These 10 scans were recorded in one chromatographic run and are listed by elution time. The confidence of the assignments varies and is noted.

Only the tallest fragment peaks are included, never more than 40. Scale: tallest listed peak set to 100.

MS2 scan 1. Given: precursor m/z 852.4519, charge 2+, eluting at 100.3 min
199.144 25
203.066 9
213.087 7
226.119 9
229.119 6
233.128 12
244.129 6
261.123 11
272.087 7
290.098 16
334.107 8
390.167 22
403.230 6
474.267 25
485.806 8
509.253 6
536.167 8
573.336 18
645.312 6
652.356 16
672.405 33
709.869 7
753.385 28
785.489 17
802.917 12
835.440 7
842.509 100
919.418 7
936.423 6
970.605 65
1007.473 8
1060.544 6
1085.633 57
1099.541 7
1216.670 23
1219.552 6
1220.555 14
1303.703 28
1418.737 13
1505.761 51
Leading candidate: VVSDSMDKGIVVAVER [99%]
Modifications: none; Formula: C72H126N20O25S; Backbone bonds with an ion: 13 of 15; Source protein: Small ribosomal subunit protein uS17 (rpsQ, Q8KAI1); Location: 18-33
Identified fragments: 842.51 is y8, 970.61 is y9, 1085.63 is y10, 1505.76 is y14, 672.41 is y6, 1303.70 is y12, 753.39 is y14++, 474.27 is y4, 199.14 is b2, 1216.67 is y11, 573.34 is y5, 785.49 is y7, 652.36 is y12++, 290.10 is internal SDS, 1418.74 is y13, 802.92 is y15++, 203.07 is internal SD, 334.11 is internal DSM, 485.81 is y9++, 919.42 is b9, 709.87 is y13++, 272.09 is internal SDS-H2O, 244.13 is internal DK, 403.23 is y3, 229.12 is internal VE

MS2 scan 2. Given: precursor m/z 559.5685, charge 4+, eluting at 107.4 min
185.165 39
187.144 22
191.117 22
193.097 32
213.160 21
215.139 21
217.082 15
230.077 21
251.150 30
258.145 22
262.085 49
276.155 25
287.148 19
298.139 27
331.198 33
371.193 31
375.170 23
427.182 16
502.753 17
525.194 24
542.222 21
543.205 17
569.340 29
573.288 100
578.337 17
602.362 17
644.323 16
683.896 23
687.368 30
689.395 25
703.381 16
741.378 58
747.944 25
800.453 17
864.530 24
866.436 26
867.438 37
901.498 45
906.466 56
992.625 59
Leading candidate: M(ox)NLKPLADRVIVKPAPAEEK [90%]
Modifications: oxidation on M1; Formula: C99H171N27O29S; Backbone bonds with an ion: 8 of 19; Source protein: Co-chaperonin GroES (groES, Q8KF03); Location: 1-20
Identified fragments: 573.29 is y5, 741.38 is y7, 262.09 is b2, 371.19 is y7++, 298.14 is internal PAE, 747.94 is b13++, 276.16 is y2, 683.90 is b12++, 375.17 is b3, 258.15 is y2-H2O, 287.15 is y5++, 578.34 is y16+++, 644.32 is y6, 427.18 is internal PAEE
Further peaks fit a co-eluting peptide: AFTIQIDPSK (2+), giving 331.20 is y3, 687.37 is y6, 800.45 is y7, 901.50 is y8

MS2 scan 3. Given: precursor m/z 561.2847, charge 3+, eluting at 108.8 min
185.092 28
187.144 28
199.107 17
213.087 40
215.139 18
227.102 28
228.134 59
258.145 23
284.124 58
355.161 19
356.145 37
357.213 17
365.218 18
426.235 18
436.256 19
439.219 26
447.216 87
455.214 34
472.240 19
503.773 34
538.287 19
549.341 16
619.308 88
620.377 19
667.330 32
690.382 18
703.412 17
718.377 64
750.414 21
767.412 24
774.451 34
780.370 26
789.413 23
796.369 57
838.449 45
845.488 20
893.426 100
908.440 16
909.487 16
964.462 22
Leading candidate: KLDDFVAPEEVYEK [99%]
Modifications: none; Formula: C77H116N16O26; Backbone bonds with an ion: 9 of 13; Source protein: arsenite-transporting ATPase (CT0980, Q8KDR5); Location: 177-190
Identified fragments: 893.43 is y7, 619.31 is b5, 447.22 is y7++, 718.38 is b6, 796.37 is y6, 356.15 is internal PEE, 455.21 is b4-NH3, 667.33 is y5, 227.10 is internal PE, 439.22 is y3, 258.15 is y2-H2O, 789.41 is b7, 964.46 is y8, 538.29 is y4, 472.24 is b4, 690.38 is a6, 199.11 is internal PE-CO, 357.21 is b3
Further peaks fit a co-eluting peptide: DPAAM(ox)ALAFAK (2+), giving 213.09 is b2, 284.12 is b3, 355.16 is b4, 365.22 is y3, 436.26 is y4, 549.34 is y5, 620.38 is y6, 767.41 is y7, 838.45 is y8, 909.49 is y9

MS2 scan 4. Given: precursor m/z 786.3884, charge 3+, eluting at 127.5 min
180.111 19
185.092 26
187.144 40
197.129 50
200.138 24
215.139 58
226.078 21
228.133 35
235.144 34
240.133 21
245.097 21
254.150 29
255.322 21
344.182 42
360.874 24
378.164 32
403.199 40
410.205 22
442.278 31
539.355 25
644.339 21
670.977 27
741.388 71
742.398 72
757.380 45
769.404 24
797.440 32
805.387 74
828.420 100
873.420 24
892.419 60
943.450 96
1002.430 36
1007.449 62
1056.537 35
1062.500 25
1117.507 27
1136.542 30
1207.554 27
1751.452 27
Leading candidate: ITELTGTVYTASLDSPSDIAM(ox)R [90%]
Modifications: oxidation on M21; Formula: C100H165N25O38S; Backbone bonds with an ion: 6 of 21; Source protein: Alanine--tRNA ligase (alaS, Q8KG04); Location: 254-275
Identified fragments: 828.42 is y8-CH4SO, 943.45 is y9-CH4SO, 805.39 is y7, 741.39 is y7-CH4SO, 1007.45 is y9, 892.42 is y8, 215.14 is b2, 197.13 is b2-H2O, 344.18 is b3, 403.20 is y7++, 187.14 is a2, 1056.54 is y10-CH4SO, 797.44 is b8-H2O, 442.28 is y4-CH4SO, 1207.55 is y11, 644.34 is y6-CH4SO

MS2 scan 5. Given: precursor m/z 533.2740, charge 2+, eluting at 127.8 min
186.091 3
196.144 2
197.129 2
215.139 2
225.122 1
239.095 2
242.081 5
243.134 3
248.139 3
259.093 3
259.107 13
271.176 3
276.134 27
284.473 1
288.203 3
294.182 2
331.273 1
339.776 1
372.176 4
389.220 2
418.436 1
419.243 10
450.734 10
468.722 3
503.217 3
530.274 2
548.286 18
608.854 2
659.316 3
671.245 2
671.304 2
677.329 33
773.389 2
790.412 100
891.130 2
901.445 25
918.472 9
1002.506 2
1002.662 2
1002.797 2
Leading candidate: FQLEEMLR [99%]
Modifications: none; Formula: C47H76N12O14S; Backbone bonds with an ion: 6 of 7; Source protein: Small ribosomal subunit protein uS2 (rpsB, Q8KBK6); Location: 5-12
Identified fragments: 790.41 is y6, 677.33 is y5, 276.13 is b2, 901.45 is y7-NH3, 548.29 is y4, 259.11 is b2-NH3, 419.24 is y3, 450.73 is y7-H2O++, 918.47 is y7, 372.18 is internal LEE, 248.14 is a2, 288.20 is y2, 271.18 is y2-NH3, 659.32 is y5-H2O, 243.13 is internal LE, 259.09 is internal EE, 503.22 is internal LEEM, 773.39 is y6-NH3, 389.22 is b3, 215.14 is internal LE-CO, 530.27 is y4-H2O, 225.12 is internal LE-H2O

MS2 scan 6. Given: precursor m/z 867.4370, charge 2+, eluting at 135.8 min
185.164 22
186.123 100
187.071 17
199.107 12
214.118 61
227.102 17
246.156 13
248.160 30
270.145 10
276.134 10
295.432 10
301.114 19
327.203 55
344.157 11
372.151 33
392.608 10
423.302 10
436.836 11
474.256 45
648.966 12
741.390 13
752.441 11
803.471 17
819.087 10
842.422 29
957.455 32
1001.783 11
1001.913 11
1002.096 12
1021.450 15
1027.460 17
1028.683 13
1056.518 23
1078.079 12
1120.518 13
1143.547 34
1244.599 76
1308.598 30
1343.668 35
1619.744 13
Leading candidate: NVLVTSVDNVM(ox)NWAR [90%]
Modifications: oxidation on M11; Formula: C74H120N22O24S; Backbone bonds with an ion: 6 of 14; Source protein: NADH-quinone oxidoreductase subunit B (nuoB, Q8KEC2); Location: 12-26
Identified fragments: 186.12 is a2, 1244.60 is y11-CH4SO, 214.12 is b2, 327.20 is b3, 1343.67 is y12-CH4SO, 1143.55 is y10-CH4SO, 957.46 is y8-CH4SO, 1308.60 is y11, 842.42 is y7-CH4SO, 1056.52 is y9-CH4SO, 1021.45 is y8, 1120.52 is y9, 246.16 is y2

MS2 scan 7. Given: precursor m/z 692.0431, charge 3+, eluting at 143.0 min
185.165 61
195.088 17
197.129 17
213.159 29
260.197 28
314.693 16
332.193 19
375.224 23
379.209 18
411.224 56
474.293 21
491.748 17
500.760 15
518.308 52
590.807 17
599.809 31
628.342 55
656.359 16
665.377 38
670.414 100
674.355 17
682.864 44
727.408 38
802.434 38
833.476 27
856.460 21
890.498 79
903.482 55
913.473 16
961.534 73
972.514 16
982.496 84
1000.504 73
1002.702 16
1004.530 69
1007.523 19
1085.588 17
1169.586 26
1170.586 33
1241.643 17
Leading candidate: GLRESIAEGSLAGYPVVDLK [99%]
Modifications: none; Formula: C92H152N24O30; Backbone bonds with an ion: 11 of 19; Source protein: Elongation factor G (fusA-2, Q8KG26); Location: 542-561
Identified fragments: 670.41 is y6, 982.50 is b10-H2O, 890.50 is y8, 1000.50 is b10, 961.53 is y9, 411.22 is internal PVVD, 727.41 is b7, 260.20 is y2, 833.48 is y7, 375.22 is y3, 856.46 is b8, 474.29 is y4, 491.75 is b10-H2O++, 197.13 is internal PV, 1241.64 is b13, 674.36 is y13++, 913.47 is b9, 972.51 is a10, 500.76 is b10++

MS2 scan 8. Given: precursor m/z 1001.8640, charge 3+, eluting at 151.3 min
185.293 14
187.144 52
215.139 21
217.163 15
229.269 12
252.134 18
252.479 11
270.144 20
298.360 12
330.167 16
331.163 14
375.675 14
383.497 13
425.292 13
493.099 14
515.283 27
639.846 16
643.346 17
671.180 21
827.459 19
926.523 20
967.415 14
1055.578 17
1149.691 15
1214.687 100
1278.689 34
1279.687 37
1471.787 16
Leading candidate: ATSGTKPAIVETGAEVNVPM(ox)FIQTGSIIR [60%]
Identified fragments: 1214.69 is y11-CH4SO, 1279.69 is y11 isotope, 1278.69 is y11, 926.52 is b10, 827.46 is b9, 1055.58 is b11, 643.35 is b7, 639.85 is y11++, 330.17 is internal VET

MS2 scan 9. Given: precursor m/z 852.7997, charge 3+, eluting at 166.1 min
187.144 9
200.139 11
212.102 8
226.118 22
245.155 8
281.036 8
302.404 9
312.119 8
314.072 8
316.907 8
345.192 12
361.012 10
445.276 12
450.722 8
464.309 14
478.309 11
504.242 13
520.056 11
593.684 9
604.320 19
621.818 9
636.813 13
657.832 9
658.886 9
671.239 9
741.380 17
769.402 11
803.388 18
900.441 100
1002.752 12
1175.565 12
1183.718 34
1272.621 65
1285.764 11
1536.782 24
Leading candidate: FRKPVITLIDTPGAFPGIEAEER [90%]
Modifications: none; Formula: C117H186N30O34; Backbone bonds with an ion: 7 of 22; Source protein: Acetyl-coenzyme A carboxylase carboxyl transferase subunit alpha (accA, Q8KG09); Location: 165-187
Identified fragments: 900.44 is y8, 1272.62 is y12, 1183.72 is b10, 226.12 is internal PGA, 803.39 is y7, 504.24 is y4, 636.81 is y12++, 1175.57 is y11, 478.31 is b8++, 450.72 is y8++

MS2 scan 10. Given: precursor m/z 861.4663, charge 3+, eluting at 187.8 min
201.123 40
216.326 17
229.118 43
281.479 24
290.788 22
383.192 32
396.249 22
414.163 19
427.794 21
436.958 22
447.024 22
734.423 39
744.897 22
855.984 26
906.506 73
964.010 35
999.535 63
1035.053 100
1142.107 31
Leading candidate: DLATLAADTGSVPPRLEMLLETLR [90%]
Modifications: none; Formula: C112H192N30O37S; Backbone bonds with an ion: 8 of 23; Source protein: Bacteriochlorophyllide d C-20 methyltransferase (bchU, Q8KGE0); Location: 45-68
Identified fragments: 1035.05 is y19++, 906.51 is y16++, 999.54 is y18++, 229.12 is b2, 201.12 is a2, 734.42 is y12++, 964.01 is y17++, 383.19 is b4-H2O, 1142.11 is y21++, 855.98 is y15++

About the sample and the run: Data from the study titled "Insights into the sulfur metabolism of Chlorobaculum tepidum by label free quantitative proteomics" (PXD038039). The analysed material came from Chlorobaculum tepidum TLS. Recorded for this sample: material: whole cell lysate; time: 40 hours post incubation. Enzyme used for proteolysis: trypsin. These are HCD spectra.